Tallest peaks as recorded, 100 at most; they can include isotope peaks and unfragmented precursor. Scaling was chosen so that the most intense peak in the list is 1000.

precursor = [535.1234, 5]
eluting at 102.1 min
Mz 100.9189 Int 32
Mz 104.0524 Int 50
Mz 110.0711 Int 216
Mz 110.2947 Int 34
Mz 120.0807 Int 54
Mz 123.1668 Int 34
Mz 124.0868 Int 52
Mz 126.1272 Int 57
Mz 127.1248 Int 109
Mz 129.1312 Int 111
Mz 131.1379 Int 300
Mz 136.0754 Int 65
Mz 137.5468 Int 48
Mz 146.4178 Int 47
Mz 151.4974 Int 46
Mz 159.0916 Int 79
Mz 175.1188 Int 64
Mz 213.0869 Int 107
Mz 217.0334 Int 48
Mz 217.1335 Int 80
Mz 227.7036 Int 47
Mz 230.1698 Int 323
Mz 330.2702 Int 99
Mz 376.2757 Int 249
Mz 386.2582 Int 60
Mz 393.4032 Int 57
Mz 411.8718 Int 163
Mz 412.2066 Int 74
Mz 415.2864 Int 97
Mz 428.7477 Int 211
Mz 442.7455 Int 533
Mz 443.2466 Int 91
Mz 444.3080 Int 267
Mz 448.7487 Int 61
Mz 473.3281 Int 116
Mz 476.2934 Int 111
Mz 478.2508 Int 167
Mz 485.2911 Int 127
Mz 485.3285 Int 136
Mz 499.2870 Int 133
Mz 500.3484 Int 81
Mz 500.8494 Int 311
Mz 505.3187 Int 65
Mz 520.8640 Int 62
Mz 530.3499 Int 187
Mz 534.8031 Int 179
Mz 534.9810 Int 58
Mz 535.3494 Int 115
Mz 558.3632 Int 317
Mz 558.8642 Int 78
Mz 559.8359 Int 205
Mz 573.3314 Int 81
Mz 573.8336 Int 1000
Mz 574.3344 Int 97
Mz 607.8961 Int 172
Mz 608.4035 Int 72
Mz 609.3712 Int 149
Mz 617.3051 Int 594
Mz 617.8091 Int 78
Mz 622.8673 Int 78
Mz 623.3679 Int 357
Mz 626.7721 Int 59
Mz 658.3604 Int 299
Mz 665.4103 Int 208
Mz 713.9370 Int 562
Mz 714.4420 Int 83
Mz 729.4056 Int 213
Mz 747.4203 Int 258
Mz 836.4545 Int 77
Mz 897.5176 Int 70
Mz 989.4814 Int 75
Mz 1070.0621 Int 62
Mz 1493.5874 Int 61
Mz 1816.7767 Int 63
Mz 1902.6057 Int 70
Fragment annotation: 376.2757 (y1 +K(+229.16)) | 473.3281 (y2 +P) | 530.3499 (y3 +G) | 444.3080 (y4^2 +K(+229.16)) | 500.8494 (y5^2 +I) | 558.3632 (y6^2 +D) | 607.8961 (y7^2 +V) | 665.4103 (y8^2 +D) | 713.9370 (y9^2 +P) | 476.2934 (y9^3) | 658.3604 (b4) | 573.8336 (b6^2 +MK(+229.16)) | 623.3679 (b7^2 +V) | 729.4056 (b9^2 +PD) | 836.4545 (b11^2 +VD) | 213.0869 (internal PD) | 415.2864 (internal K(+229.16)G) | 897.5176 (internal PDVDIK(+229.16)) | 104.0524 (Imm-M) | 230.1698 (whole tag) | 126.1272 (reporter ion) | 127.1248 (reporter ion) | 129.1312 (reporter ion) | 131.1379 (reporter ion) | 558.8642 (y6^2 13C) | 574.3344 (b6^2 13C) | 608.4035 (y7^2 13C) | 714.4420 (y9^2 13C)
Ranking:
- (+229.16)-IEGEMK(+229.16)VPDVDIK(+229.16)GPK(+229.16) [99%]
PTMs: a TMT 6/10/11-plex tag on the N-terminus, a TMT 6/10/11-plex tag on K6, a TMT 6/10/11-plex tag on K13 and a TMT 6/10/11-plex tag on K16 | Formula: C109[13C]16H211N23[15N]4O33S | Calculated mass: 2670.5801 Da | Error: +0.2 ppm | Share of listed intensity explained: 53% | Protein match: AHNAK nucleoprotein (AHNAK, A0ABI8ARF9) | Species: Felis catus | Observed mass: 2670.581 Da | Residues whose order the peaks leave open: I1-E4, M5-K6

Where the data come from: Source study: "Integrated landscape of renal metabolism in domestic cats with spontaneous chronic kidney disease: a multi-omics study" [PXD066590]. The sample under study is from Felis catus. The enzyme used for digestion was trypsin. For these measurements the instrument was Orbitrap Fusion Lumos.